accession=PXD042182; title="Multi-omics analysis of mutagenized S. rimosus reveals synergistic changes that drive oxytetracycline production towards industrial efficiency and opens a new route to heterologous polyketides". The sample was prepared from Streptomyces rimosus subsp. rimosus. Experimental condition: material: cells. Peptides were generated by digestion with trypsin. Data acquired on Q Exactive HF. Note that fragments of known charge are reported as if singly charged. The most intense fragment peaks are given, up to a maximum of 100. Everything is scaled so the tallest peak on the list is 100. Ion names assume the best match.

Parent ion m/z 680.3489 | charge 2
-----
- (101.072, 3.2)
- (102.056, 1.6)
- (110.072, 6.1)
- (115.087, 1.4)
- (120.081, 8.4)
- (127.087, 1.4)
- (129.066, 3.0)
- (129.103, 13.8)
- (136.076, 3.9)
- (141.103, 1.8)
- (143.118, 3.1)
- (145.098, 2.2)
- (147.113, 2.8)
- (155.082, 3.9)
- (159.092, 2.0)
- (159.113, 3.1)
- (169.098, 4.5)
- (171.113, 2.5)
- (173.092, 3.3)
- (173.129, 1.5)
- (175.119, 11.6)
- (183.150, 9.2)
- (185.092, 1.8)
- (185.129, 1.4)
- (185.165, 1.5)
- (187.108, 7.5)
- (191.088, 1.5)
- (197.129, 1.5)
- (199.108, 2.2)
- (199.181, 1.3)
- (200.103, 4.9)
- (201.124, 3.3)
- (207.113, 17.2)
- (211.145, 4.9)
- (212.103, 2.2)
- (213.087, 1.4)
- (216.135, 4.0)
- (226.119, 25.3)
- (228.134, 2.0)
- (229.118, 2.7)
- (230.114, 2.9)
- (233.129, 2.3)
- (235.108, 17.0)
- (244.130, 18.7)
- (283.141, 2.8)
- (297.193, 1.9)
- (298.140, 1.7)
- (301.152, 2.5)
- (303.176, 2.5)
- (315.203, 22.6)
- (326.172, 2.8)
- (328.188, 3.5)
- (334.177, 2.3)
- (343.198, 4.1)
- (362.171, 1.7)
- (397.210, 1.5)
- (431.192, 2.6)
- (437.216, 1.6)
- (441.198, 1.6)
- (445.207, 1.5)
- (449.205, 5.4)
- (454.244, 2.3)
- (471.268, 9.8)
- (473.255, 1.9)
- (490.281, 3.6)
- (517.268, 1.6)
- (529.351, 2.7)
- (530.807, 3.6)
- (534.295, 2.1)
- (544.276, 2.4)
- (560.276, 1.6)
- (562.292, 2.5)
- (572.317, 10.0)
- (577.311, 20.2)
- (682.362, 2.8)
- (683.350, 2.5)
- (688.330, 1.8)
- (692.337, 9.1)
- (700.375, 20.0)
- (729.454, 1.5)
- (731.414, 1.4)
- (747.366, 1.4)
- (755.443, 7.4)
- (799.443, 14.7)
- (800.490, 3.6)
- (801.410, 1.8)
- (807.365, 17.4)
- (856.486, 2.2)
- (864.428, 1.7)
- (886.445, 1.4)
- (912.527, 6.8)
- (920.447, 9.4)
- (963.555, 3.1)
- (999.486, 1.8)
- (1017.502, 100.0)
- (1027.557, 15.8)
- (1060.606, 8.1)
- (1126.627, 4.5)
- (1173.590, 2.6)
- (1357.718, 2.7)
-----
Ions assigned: y1 +R = 175.119, y4 +PFA = 490.281, y5 +S = 577.311, y6 +D = 692.337, y7 +D = 807.365, y8 +L = 920.447, y9 +P = 1017.502, y11 +GV = 1173.590, b2 +VS = 187.108, b3 +G = 244.130, b4 +V = 343.198, y4-NH3 = 473.255, y9-H2O = 999.486, b2-H2O = 169.098, b3-H2O = 226.119, a2 = 159.113, a3 = 216.135, a4 = 315.203, internal-PL-CO = 183.150, internal-SP = 185.092, internal-VP = 197.129, internal-LD-CO = 201.124, internal-PL = 211.145, internal-LD = 229.118, internal-PLD = 326.172, internal-PLDD = 441.198, F immonium = 120.081
Candidate sequences: {"VSGVPLDDSPFAR": "99%"}
Modified residues: none | Error: +0.2 ppm | Taxon: Streptomyces rimosus | Observed mass: 1358.683 Da | Order not fixed by the main ion series: V1-S2, P10-A12